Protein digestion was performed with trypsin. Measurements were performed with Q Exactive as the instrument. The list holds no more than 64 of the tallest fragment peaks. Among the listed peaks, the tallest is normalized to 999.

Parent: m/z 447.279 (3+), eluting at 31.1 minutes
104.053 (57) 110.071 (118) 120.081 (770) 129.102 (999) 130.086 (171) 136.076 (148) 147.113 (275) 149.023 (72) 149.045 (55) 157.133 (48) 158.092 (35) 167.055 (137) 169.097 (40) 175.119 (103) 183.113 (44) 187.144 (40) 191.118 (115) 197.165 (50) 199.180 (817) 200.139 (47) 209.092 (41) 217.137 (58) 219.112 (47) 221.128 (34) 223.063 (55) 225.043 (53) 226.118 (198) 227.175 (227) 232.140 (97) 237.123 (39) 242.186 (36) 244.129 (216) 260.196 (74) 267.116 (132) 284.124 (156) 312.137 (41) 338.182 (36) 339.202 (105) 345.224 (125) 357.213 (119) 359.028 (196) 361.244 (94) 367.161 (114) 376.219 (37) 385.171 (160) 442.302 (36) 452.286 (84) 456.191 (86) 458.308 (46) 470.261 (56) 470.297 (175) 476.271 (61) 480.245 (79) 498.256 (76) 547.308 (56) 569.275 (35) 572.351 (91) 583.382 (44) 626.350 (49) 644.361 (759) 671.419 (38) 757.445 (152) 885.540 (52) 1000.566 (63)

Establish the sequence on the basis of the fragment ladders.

A precursor at m/z 447.279 with charge 3+ means a neutral mass of 1338.815 Da.

y series from the C-terminal end, starting value H2O + H+ (19.018):
y1 147.113: +128.095 = K
y2 260.196: +113.083 = L/I
y3 361.244: +101.048 = T
y4 476.271: +115.027 = D
y5 547.308: +71.037 = A
y6 644.361: +97.053 = P
y7 757.445: +113.084 = L/I
y8 885.540: +128.095 = K
y9 1000.566: +115.026 = D
Gap from the last y ion to MH+: 339.26 = unidentified residues

b series (read from the N-terminus; start 1.007, a proton):
b2 227.175: +226.168 = tentatively L/I + L/I
b(n) 583.382: +356.207 = unidentified residues

Joining the ladders at b 227.175 and y 1000.566: 113.09 = L/I

Partial sequence: [gap 226.168]LDKLPADTLK. L stands for leucine or isoleucine, which have the same mass.

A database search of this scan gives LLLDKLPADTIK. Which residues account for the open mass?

The gap of 226.168 is LL, calculated 226.168.
The whole peptide comes to 1338.812 Da, against 1338.815 measured.

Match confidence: 99%
Assigned peaks:
129.10  y1-H2O
199.18  a2
644.36  y6
147.11  y1
227.18  b2
470.30  internal LLDK
130.09  y1-NH3
385.17  internal PADT
284.12  internal PAD
757.45  y7
357.21  internal LDK
361.24  y3
498.26  internal PADTI
260.20  y2
1000.57  y9
476.27  y4
547.31  y5
885.54  y8
626.35  y6-H2O
583.38  b5
242.19  y2-H2O